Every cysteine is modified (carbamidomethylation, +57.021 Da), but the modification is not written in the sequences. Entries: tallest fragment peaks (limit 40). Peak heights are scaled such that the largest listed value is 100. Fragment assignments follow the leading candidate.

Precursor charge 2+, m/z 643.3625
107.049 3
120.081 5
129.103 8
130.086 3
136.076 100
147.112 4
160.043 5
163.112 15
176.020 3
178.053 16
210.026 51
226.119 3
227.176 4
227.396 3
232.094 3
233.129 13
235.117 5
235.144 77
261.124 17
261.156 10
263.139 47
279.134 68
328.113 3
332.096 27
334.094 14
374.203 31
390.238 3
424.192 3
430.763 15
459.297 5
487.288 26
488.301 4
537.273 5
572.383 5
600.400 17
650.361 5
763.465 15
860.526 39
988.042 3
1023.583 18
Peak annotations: 147.112 = y(1) +K; 261.156 = y(2) +N; 600.400 = y(5) +LLI; 763.465 = y(6) +Y; 860.526 = y(7) +P; 430.763 = y(7)^2; 1023.583 = y(8) +Y; 263.139 = b(2) +VY; 129.103 = y(1)-18; 130.086 = y(1)-17; 235.144 = a(2); 227.176 = int(LL); 233.129 = int(YP-28); 261.124 = int(YP); 374.203 = int(PYL); 390.238 = int(YLL); 487.288 = int(PYLL); 136.076 = Imm-Y
Match: VYYPYLLINK
How sure: 99%
Alternatives: none
PTMs: none
Chemical formula: C65H96N12O15
Theoretical neutral mass: 1284.7118 Da
Precursor error: -1.1 ppm
Bond coverage: 6 of 9
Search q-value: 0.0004
Observed mass: 1284.710 Da

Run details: Protein cleavage by trypsin. Data were collected with HCD fragmentation on Q Exactive.